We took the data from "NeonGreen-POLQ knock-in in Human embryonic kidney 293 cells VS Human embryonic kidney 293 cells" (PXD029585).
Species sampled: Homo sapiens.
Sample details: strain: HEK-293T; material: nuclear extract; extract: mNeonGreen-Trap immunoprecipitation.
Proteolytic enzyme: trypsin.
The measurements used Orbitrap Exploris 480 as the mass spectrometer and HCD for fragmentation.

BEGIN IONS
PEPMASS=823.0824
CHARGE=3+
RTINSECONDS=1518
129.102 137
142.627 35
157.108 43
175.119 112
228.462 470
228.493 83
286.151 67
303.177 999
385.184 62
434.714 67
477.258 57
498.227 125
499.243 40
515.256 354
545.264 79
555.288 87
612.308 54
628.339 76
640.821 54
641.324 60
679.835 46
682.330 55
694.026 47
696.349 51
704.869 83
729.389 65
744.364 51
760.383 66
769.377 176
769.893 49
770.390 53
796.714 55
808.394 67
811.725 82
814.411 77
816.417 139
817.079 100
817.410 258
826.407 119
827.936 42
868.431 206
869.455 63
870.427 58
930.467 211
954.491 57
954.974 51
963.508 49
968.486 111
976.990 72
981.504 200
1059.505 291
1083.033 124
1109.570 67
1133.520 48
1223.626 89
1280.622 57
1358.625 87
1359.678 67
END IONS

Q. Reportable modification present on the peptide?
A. No, there is none to report.

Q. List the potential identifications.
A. TTADRHSVIQNGKENSTIPDQR - 0.99

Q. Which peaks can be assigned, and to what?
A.
157.108	y1-H2O
175.119	y1
286.151	y2-NH3
303.177	y2
385.184	b7²⁺
434.714	b8²⁺
498.227	y4-NH3
515.256	y4
545.264	b5
555.288	b10²⁺
612.308	b11²⁺
628.339	y5
640.821	b12²⁺
641.324	b12²⁺ 13C
679.835	y12²⁺
682.330	b6
696.349	b13-NH3²⁺
704.869	b13²⁺
729.389	y6
760.383	b14-H2O²⁺
769.377	b14²⁺
816.417	y7
817.079	precursor-H2O³⁺
817.410	precursor-NH3³⁺
826.407	b15²⁺
868.431	b8
930.467	y8
963.508	b9-H2O
968.486	b18-NH3²⁺
976.990	b18²⁺
981.504	b9
1059.505	y9
1083.033	b20²⁺
1109.570	b10
1223.626	b11
1280.622	b12